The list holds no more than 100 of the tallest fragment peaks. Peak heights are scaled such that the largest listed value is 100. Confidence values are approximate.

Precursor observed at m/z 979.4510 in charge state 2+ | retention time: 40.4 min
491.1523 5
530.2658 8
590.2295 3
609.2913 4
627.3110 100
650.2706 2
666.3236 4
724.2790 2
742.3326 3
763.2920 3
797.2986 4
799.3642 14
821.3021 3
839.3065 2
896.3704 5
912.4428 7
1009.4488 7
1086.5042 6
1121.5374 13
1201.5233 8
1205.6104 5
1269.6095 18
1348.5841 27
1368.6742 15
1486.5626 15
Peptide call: TC(cam)NDVVFLLVM(ox)GDESDK
Certainty: high, 90%
Formula: C82H132N20O31S2
Error: +3.4 ppm
Bond coverage: 7 of 16
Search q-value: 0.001
Observed mass: 1956.887 Da
Stretches of unproven order: T1-D4, F7-L8, G12-K17
Ions assigned: 491.1523 is b4, 590.2295 is b5, 650.2706 is y6, 797.2986 is y7, 896.3704 is y8, 1009.4488 is y9, 1205.6104 is y11-64, 1269.6095 is y11, 1368.6742 is y12

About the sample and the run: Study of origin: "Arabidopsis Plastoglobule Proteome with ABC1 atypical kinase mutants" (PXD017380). Species of origin: Arabidopsis thaliana. Sample details: strain: Col-0; time: 2.5 weeks growth; medium: soil, 16 hour photoperiod. For digestion, trypsin was used. Acquired on Q Exactive.